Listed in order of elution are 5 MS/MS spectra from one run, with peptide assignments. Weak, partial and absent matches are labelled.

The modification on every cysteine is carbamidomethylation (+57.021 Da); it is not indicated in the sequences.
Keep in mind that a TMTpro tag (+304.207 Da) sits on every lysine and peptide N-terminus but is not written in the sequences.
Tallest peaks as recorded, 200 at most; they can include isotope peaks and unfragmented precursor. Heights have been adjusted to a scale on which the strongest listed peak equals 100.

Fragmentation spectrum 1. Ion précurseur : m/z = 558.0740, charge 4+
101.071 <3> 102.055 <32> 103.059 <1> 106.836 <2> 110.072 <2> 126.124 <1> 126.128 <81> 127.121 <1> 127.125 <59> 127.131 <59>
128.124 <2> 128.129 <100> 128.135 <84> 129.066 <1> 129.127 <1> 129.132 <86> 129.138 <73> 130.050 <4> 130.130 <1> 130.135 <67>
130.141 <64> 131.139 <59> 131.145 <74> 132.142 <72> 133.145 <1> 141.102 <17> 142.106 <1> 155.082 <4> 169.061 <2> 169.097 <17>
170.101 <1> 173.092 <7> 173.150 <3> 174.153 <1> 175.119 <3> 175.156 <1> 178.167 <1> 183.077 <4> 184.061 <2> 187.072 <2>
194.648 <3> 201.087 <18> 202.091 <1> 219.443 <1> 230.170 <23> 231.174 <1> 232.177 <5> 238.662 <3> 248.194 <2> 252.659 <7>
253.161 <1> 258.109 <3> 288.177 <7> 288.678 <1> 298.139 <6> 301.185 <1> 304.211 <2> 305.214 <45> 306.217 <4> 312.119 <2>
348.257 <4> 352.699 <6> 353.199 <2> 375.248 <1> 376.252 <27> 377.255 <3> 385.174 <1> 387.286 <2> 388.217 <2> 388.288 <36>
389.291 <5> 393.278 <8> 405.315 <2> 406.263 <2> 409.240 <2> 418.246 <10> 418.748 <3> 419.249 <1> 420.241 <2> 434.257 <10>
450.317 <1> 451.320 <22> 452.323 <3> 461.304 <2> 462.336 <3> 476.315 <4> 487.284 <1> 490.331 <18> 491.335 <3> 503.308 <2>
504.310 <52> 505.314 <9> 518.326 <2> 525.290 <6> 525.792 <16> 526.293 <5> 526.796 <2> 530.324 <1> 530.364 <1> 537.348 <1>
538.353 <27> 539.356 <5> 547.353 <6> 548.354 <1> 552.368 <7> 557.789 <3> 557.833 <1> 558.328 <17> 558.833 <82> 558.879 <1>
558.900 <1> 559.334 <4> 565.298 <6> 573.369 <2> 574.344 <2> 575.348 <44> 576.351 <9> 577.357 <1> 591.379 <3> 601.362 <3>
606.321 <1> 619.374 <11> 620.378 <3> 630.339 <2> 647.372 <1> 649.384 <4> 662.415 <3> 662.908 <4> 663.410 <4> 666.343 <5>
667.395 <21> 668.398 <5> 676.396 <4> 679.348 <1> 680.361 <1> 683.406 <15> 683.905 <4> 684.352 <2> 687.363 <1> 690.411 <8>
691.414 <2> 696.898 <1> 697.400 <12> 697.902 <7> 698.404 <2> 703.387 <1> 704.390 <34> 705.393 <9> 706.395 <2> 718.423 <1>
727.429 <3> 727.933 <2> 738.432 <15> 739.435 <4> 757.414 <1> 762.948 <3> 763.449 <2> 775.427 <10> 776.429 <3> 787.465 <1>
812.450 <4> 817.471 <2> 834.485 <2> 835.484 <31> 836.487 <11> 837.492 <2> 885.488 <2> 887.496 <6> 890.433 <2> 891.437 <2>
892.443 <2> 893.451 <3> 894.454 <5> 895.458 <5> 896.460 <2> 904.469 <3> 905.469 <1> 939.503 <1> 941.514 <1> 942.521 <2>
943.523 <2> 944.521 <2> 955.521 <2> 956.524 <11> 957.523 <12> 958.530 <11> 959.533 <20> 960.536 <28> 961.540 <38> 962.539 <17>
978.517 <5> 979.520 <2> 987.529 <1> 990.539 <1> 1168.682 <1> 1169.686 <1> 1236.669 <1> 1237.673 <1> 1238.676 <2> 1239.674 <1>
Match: AQAEAEGKPAESK selected as M+1
Probability: 0.99
Cleavages seen: 11 of 12
Fragment matches:
451.32,y1
538.35,y2
667.40,y3
738.43,y4
835.48,y5
418.25,y5 2+
662.91,y7 2+
727.43,y8 2+
762.95,y9 2+
376.25,b1
504.31,b2
575.35,b3
704.39,b4
775.43,b5
904.47,b6
697.40,b8 2+
649.38,y3-H2O
817.47,y5-H2O
409.24,y5-H2O 2+
718.42,y8-H2O 2+
487.28,b2-NH3
687.36,b4-NH3
757.41,b5-H2O
348.26,a1
476.32,a2
547.35,a3
676.40,a4
258.11,internal AEG
298.14,internal PAE
385.17,internal PAES
601.36,internal EGK-H2O
619.37,internal EGK
690.41,internal AEGK
101.07,Q immonium
102.06,E immonium
305.21,cleaved tag
126.12,reporter
126.13,reporter
127.12,reporter
127.13,reporter
127.13,reporter
128.12,reporter
128.13,reporter
128.14,reporter
129.13,reporter
129.13,reporter
129.14,reporter
130.13,reporter
130.14,reporter
130.14,reporter
131.14,reporter
131.15,reporter
132.14,reporter
133.15,reporter
103.06,E immonium iso1
306.22,cleaved tag iso1
377.26,b1 iso1
418.75,y5 2+ iso1
419.25,y5 2+ iso2
452.32,y1 iso1
505.31,b2 iso1
539.36,y2 iso1
548.35,a3 iso1
576.35,b3 iso1
577.36,b3 iso2
620.38,internal EGK iso1
663.41,y7 2+ iso1
668.40,y3 iso1
691.41,internal AEGK iso1
697.90,b8 2+ iso1
698.40,b8 2+ iso2
705.39,b4 iso1
706.40,b4 iso2
727.93,y8 2+ iso1
739.44,y4 iso1
763.45,y9 2+ iso1
776.43,b5 iso1
836.49,y5 iso1
837.49,y5 iso2
905.47,b6 iso1

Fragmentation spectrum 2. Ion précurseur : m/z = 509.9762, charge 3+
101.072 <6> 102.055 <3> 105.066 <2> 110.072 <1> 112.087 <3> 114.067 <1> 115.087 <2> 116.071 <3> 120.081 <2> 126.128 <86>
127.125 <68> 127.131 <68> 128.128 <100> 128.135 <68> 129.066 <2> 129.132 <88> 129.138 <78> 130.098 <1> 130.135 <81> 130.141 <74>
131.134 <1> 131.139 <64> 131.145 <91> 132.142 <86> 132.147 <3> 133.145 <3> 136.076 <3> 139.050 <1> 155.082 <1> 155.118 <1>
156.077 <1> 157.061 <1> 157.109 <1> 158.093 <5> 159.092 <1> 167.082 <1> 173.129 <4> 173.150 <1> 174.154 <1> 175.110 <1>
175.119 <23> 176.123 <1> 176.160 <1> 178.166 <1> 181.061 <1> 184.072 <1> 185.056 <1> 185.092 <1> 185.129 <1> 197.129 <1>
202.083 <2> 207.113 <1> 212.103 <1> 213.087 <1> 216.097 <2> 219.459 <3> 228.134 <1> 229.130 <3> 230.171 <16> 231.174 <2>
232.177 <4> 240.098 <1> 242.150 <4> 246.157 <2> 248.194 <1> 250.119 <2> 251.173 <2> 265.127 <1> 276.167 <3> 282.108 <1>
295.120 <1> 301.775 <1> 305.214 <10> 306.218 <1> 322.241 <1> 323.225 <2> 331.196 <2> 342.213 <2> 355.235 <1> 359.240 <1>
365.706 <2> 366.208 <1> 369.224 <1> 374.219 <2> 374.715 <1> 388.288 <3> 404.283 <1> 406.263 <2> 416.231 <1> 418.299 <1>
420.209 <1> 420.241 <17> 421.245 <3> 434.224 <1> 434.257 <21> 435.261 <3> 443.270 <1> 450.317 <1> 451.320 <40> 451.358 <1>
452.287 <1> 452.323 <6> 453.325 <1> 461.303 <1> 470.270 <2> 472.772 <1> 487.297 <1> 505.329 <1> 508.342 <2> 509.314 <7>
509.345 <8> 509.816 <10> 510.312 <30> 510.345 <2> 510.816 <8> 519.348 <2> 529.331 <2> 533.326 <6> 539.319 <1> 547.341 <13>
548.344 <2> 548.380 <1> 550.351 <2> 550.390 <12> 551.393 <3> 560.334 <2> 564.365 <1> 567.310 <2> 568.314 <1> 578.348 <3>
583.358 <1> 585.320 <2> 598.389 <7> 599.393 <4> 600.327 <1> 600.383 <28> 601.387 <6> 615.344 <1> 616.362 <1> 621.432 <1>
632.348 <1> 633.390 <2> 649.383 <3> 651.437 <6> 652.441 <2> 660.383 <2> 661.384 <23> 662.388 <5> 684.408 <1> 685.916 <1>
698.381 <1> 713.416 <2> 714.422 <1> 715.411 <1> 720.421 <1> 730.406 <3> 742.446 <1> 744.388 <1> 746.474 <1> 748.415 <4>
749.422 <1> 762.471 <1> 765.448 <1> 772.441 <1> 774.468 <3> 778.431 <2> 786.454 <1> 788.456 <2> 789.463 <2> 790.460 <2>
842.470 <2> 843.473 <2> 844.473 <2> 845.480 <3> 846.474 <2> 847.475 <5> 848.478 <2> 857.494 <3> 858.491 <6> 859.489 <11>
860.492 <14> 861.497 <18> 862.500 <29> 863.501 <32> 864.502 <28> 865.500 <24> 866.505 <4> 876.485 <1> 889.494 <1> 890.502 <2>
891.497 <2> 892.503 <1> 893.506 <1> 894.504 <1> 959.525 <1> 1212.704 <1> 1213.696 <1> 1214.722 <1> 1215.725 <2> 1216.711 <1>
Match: ELNSQTVK selected as M+1
Probability: 0.99
Cleavages seen: 7 of 7
Fragment matches:
451.32,y1
550.39,y2
651.44,y3
434.26,b1
547.34,b2
661.38,b3
748.42,b4
762.47,y4-NH3
529.33,b2-H2O
730.41,b4-H2O
406.26,a1
519.35,a2
633.39,a3
720.42,a4
101.07,Q immonium
102.06,E immonium
305.21,cleaved tag
126.13,reporter
127.13,reporter
127.13,reporter
128.13,reporter
128.14,reporter
129.13,reporter
129.14,reporter
130.14,reporter
130.14,reporter
131.13,reporter
131.14,reporter
131.15,reporter
132.14,reporter
132.15,reporter
133.15,reporter
306.22,cleaved tag iso1
435.26,b1 iso1
452.32,y1 iso1
453.33,y1 iso2
548.34,b2 iso1
551.39,y2 iso1
652.44,y3 iso1
662.39,b3 iso1
749.42,b4 iso1

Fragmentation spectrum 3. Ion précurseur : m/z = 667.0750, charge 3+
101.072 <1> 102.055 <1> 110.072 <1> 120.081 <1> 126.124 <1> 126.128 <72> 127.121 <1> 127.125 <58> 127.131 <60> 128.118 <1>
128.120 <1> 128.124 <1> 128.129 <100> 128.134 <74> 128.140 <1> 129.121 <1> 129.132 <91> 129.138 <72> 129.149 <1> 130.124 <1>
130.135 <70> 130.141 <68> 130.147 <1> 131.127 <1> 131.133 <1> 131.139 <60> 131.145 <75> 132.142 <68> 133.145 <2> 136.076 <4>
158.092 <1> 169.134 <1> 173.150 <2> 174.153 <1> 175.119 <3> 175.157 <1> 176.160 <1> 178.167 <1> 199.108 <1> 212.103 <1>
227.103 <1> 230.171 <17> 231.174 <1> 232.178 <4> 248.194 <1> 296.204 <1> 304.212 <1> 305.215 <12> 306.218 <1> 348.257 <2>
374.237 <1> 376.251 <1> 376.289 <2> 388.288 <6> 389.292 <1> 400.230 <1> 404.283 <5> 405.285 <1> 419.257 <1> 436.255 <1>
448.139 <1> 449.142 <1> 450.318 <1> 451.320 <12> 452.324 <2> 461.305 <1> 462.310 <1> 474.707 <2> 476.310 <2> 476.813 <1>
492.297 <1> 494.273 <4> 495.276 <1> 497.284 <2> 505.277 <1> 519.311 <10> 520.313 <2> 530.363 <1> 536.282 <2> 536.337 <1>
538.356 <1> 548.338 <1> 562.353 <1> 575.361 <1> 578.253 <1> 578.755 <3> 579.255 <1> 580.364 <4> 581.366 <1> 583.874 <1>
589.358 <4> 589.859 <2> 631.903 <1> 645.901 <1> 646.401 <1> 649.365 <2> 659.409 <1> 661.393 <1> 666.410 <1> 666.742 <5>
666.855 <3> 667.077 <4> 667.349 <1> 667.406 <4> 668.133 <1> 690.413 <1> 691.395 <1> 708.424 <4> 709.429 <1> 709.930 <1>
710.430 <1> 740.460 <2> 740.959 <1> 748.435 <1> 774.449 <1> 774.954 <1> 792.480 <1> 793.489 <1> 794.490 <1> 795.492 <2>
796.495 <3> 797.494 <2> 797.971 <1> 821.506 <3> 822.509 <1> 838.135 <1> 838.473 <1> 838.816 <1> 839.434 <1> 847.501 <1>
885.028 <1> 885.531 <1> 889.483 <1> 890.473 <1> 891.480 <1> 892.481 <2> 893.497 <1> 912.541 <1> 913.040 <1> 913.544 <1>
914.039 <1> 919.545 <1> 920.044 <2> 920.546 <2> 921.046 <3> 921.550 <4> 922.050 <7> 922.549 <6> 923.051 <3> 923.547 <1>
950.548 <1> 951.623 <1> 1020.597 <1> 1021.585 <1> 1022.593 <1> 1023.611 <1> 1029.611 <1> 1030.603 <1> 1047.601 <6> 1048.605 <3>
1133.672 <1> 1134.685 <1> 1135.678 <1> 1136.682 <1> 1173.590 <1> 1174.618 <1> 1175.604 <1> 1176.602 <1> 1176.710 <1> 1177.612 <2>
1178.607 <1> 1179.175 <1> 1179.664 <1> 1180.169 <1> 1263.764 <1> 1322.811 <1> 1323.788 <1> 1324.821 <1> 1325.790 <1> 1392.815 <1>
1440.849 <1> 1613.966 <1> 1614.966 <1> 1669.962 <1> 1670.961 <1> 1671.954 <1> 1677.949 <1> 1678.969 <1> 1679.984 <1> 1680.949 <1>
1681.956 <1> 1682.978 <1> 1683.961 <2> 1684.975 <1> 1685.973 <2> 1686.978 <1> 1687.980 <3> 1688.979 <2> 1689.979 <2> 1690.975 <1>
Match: VDKPEIQEK selected as M+1
Probability: 0.99
Cleavages seen: 8 of 8
Fragment matches:
451.32,y1
580.36,y2
708.42,y3
821.51,y4
950.55,y5
1047.60,y6
740.46,y7 2+
797.97,y8 2+
404.28,b1
519.31,b2
476.31,b3 2+
589.36,b5 2+
645.90,b6 2+
774.45,b8 2+
562.35,y2-H2O
690.41,y3-H2O
691.40,y3-NH3
376.29,a1
666.74,precursor 3+
659.41,internal KPE
101.07,Q immonium
102.06,E immonium
305.22,cleaved tag
126.12,reporter
126.13,reporter
127.12,reporter
127.13,reporter
127.13,reporter
128.12,reporter
128.13,reporter
128.13,reporter
128.14,reporter
129.13,reporter
129.14,reporter
130.14,reporter
130.14,reporter
130.15,reporter
131.13,reporter
131.14,reporter
131.15,reporter
132.14,reporter
133.15,reporter
306.22,cleaved tag iso1
405.29,b1 iso1
452.32,y1 iso1
476.81,b3 2+ iso1
520.31,b2 iso1
581.37,y2 iso1
589.86,b5 2+ iso1
646.40,b6 2+ iso1
667.08,precursor 3+ iso1
667.41,precursor 3+ iso2
709.43,y3 iso1
740.96,y7 2+ iso1
774.95,b8 2+ iso1
822.51,y4 iso1
1048.61,y6 iso1

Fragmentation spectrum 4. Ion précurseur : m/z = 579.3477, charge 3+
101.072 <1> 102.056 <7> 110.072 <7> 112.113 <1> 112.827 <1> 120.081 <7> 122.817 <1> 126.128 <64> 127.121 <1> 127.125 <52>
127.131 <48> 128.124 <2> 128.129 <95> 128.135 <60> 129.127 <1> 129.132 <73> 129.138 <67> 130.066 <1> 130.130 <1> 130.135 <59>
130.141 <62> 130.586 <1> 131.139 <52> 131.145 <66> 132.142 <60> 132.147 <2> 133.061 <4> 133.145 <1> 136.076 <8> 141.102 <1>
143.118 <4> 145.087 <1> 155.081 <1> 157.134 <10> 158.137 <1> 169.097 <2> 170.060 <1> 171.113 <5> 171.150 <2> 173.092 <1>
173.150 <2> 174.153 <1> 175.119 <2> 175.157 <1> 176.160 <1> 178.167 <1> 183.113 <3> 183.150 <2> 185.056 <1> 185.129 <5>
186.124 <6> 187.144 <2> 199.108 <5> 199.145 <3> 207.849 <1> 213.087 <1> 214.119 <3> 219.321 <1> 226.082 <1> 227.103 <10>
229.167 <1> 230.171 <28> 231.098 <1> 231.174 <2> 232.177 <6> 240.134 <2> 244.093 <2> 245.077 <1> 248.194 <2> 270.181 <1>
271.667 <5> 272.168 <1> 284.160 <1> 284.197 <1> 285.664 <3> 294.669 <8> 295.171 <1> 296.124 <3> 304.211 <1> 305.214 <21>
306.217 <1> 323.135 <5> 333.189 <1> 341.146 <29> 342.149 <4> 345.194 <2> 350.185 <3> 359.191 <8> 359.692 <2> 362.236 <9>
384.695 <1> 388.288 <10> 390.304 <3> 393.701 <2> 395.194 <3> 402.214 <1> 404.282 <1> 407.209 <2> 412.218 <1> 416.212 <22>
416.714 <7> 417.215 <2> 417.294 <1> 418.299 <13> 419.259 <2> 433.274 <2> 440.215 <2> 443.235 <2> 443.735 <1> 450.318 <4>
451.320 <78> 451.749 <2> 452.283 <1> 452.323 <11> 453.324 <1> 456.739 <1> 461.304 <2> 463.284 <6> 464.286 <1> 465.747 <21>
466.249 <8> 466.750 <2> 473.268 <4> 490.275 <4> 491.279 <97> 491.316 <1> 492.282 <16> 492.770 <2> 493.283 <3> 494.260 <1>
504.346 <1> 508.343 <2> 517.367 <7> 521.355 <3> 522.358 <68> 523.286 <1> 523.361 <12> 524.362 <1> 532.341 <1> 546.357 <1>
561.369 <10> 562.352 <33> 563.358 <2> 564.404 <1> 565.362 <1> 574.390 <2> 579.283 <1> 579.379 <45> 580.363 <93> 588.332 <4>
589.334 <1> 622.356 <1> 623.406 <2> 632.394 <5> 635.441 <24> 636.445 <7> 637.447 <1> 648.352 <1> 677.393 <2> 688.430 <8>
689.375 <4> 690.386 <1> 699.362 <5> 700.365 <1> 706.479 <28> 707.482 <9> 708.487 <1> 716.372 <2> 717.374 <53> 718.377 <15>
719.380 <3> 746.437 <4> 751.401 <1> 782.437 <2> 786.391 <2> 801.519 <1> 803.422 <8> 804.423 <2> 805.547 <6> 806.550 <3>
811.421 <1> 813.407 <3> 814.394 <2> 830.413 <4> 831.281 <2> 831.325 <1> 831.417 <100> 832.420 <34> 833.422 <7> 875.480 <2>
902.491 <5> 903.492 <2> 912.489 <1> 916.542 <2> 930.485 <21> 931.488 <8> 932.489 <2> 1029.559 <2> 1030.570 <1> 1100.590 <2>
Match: GEPENVVALAK selected as M+1
Probability: 0.99
Cleavages seen: 10 of 10
Fragment matches:
451.32,y1
522.36,y2
635.44,y3
706.48,y4
805.55,y5
362.24,b1
491.28,b2
588.33,b3
717.37,b4
831.42,b5
930.49,b6
1029.56,b7
1100.59,b8
504.35,y2-H2O
473.27,b2-H2O
699.36,b4-H2O
813.41,b5-H2O
814.39,b5-NH3
463.28,a2
689.38,a4
803.42,a5
902.49,a6
143.12,internal VA-CO
157.13,internal AL-CO
171.11,internal VA
171.15,internal VV-CO
185.13,internal AL
186.12,internal NV-CO
199.11,internal EP-CO
199.15,internal VV
214.12,internal NV
226.08,internal EN-H2O
227.10,internal EP
244.09,internal EN
270.18,internal VVA
284.20,internal VAL
323.14,internal PEN-H2O
341.15,internal PEN
440.22,internal PENV
102.06,E immonium
305.21,cleaved tag
126.13,reporter
127.12,reporter
127.13,reporter
127.13,reporter
128.12,reporter
128.13,reporter
128.14,reporter
129.13,reporter
129.13,reporter
129.14,reporter
130.13,reporter
130.14,reporter
130.14,reporter
131.14,reporter
131.15,reporter
132.14,reporter
132.15,reporter
133.15,reporter
158.14,internal AL-CO iso1
306.22,cleaved tag iso1
342.15,internal PEN iso1
452.32,y1 iso1
453.32,y1 iso2
464.29,a2 iso1
492.28,b2 iso1
493.28,b2 iso2
523.36,y2 iso1
524.36,y2 iso2
589.33,b3 iso1
636.45,y3 iso1
637.45,y3 iso2
700.37,b4-H2O iso1
707.48,y4 iso1
708.49,y4 iso2
718.38,b4 iso1
719.38,b4 iso2
804.42,a5 iso1
806.55,y5 iso1
832.42,b5 iso1
833.42,b5 iso2
903.49,a6 iso1
931.49,b6 iso1
932.49,b6 iso2
1030.57,b7 iso1

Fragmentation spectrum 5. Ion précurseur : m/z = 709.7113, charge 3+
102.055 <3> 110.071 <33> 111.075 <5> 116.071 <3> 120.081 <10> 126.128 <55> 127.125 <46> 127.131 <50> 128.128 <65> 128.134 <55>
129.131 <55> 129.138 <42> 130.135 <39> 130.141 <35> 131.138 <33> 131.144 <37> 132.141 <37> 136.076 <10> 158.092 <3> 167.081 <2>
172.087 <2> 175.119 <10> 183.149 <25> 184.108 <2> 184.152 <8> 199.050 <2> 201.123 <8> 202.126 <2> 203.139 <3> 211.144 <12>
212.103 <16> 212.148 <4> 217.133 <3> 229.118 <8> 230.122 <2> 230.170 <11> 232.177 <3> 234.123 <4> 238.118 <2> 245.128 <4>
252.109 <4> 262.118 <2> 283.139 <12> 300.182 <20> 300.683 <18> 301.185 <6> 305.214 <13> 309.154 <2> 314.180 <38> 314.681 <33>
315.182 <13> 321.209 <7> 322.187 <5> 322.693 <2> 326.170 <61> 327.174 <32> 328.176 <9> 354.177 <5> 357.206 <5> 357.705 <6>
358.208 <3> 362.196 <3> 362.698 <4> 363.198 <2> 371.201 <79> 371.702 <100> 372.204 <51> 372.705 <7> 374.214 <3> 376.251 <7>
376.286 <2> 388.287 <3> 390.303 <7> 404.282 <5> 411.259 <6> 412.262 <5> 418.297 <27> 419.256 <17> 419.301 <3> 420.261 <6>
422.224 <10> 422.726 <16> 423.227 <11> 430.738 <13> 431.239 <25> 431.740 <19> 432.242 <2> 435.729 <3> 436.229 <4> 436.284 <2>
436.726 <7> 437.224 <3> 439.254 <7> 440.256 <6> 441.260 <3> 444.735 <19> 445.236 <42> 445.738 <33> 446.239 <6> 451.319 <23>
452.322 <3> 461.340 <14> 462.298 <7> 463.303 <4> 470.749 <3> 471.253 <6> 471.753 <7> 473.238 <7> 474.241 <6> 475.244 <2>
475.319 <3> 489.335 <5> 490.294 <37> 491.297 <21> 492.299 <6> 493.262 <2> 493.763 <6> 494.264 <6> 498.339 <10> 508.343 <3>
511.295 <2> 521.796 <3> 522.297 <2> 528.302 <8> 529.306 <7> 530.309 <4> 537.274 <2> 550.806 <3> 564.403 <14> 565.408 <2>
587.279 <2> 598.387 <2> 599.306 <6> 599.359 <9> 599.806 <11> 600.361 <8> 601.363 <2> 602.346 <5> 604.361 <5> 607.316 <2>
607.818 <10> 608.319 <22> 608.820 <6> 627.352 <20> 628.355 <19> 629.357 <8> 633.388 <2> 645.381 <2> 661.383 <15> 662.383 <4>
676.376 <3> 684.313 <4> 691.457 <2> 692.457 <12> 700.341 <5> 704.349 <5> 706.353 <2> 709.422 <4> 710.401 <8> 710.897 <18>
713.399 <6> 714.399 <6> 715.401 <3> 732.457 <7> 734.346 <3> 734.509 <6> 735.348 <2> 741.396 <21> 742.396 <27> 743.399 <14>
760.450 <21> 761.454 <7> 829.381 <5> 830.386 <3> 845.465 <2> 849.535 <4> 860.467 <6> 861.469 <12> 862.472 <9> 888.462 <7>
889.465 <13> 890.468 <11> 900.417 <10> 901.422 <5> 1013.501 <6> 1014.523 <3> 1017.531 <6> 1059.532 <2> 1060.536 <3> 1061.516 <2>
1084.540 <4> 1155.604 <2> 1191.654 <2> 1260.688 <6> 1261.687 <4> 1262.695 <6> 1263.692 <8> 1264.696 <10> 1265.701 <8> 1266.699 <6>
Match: ALN(+0.98)GVPNAALAEYYAQR selected as M+1
Probability: 0.40
Fragment matches:
175.12,y1
374.21,y3
537.27,y4
700.34,y5
829.38,y6
900.42,y7
1013.50,y8
1084.54,y9
376.25,b1
489.34,b2
604.36,b3
661.38,b4
760.45,b5
158.09,y1-NH3
461.34,a2
633.39,a4
732.46,a5
102.06,E immonium
136.08,Y immonium
305.21,cleaved tag
126.13,reporter
127.13,reporter
127.13,reporter
128.13,reporter
128.13,reporter
129.13,reporter
129.14,reporter
130.14,reporter
130.14,reporter
131.14,reporter
131.14,reporter
132.14,reporter
662.38,b4 iso1
761.45,b5 iso1
830.39,y6 iso1
901.42,y7 iso1

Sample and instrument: Organism(s): Arabidopsis thaliana. Experimental condition: material: seedlings; medium: MS solid medium. Enzyme used for proteolysis: trypsin. Spectra were recorded on Q Exactive HF using HCD fragmentation.